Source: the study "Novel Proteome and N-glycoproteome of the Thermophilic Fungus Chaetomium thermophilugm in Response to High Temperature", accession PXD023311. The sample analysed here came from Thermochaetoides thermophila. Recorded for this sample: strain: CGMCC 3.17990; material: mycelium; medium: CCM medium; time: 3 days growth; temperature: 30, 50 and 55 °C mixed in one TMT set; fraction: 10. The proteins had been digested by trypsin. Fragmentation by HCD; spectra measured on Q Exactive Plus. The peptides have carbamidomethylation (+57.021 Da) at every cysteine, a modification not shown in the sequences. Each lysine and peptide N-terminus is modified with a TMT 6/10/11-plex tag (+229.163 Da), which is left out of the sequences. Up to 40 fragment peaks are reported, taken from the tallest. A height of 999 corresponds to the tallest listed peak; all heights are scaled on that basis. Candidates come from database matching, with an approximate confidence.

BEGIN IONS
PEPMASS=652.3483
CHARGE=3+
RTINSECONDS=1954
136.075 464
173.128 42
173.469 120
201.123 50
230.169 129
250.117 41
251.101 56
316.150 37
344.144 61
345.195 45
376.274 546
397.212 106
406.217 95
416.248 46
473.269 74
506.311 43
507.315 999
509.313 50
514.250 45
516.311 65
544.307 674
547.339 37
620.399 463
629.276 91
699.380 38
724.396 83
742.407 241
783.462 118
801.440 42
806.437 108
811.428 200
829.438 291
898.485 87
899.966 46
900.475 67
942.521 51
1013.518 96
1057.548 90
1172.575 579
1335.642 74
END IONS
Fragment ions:
m/z 376.27: y(1) +K
m/z 507.32: y(2) +M
m/z 620.40: y(3) +L
m/z 783.46: y(4) +Y
m/z 898.49: y(5) +D
m/z 1013.52: y(6) +D
m/z 416.25: b(1) +W
m/z 473.27: b(2) +G
m/z 544.31: b(3) +A
m/z 742.41: b(5) +PT
m/z 829.44: b(6) +S
m/z 942.52: b(7) +L
m/z 1057.55: b(8) +D
m/z 1172.58: b(9) +D
m/z 1335.64: b(10) +Y
m/z 724.40: b(5)-H2O
m/z 811.43: b(6)-H2O
m/z 516.31: a(3)
m/z 801.44: a(6)
m/z 173.13: internal SL-CO
m/z 201.12: internal SL
m/z 316.15: internal SLD
m/z 344.14: internal LDD
m/z 514.25: internal PTSLD
m/z 629.28: internal PTSLDD
m/z 136.08: imm(Y)
m/z 230.17: intact tag
Hits:
1. WGAPTSLDDYLMK [99%]
Modified residues: only the fixed ones | Chemical formula: C84[13C]8H141N17[15N]2O25S | Monoisotopic mass: 1954.0276 Da | Precursor mass error: -2.3 ppm | Share of listed intensity explained: 87% | Bond coverage: 11 of 12 | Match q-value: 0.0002 | Source protein: Hydrolase-like protein (CTHT_0049390, G0SB94) | Protein's organism: Chaetomium thermophilum | Precursor neutral mass: 1954.023 Da